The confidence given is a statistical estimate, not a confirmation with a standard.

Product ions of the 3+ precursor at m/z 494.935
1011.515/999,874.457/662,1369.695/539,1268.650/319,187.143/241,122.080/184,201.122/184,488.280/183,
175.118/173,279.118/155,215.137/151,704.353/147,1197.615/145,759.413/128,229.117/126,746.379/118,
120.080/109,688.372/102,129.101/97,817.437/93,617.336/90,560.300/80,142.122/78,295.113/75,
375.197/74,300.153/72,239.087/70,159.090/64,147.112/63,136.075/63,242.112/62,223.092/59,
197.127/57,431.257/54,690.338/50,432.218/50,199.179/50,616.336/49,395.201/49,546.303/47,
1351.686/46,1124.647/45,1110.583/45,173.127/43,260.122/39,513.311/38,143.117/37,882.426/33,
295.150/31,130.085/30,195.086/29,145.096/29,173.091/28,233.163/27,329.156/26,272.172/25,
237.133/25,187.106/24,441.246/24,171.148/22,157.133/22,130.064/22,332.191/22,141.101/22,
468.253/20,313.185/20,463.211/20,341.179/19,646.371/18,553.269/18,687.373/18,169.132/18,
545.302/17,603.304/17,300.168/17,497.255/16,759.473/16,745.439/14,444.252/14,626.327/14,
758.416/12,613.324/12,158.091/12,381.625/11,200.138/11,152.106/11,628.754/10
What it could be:
1. ITASVHGLTDIAER (prob. 99%)
Modifications: none
Elemental formula: C63H107N19O22
Calculated mass: 1481.7838 Da
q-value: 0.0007
Neutral mass: 1481.783 Da
Residues the ladder does not order: A12-E13
Annotated peaks:
- y1, 175.12
- y3, 375.20
- y4, 488.28
- y5, 603.30
- y6, 704.35
- y7, 817.44
- y8, 874.46
- y9, 1011.52
- y10, 1110.58
- y11, 1197.62
- y12, 1268.65
- y13, 1369.70
- b2, 215.14
- y1-NH3, 158.09
- y9-H2O(2+), 497.26
- y13-H2O, 1351.69
- b2-H2O, 197.13
- a2, 187.14
- int. TA-CO, 145.10
- int. TA, 173.09
- int. SV, 187.11
- int. HG, 195.09
- int. DI-CO, 201.12
- int. DI, 229.12
- int. VH, 237.13
- int. TAS-H2O, 242.11
- int. TAS, 260.12
- int. DIA, 300.15
- int. ASVH, 395.20

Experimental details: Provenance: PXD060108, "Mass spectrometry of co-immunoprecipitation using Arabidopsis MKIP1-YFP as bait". Material from Arabidopsis thaliana was analysed. Protease used: trypsin. MS/MS acquired on Q Exactive. Charge deconvolution was applied to those fragments whose charge was readable.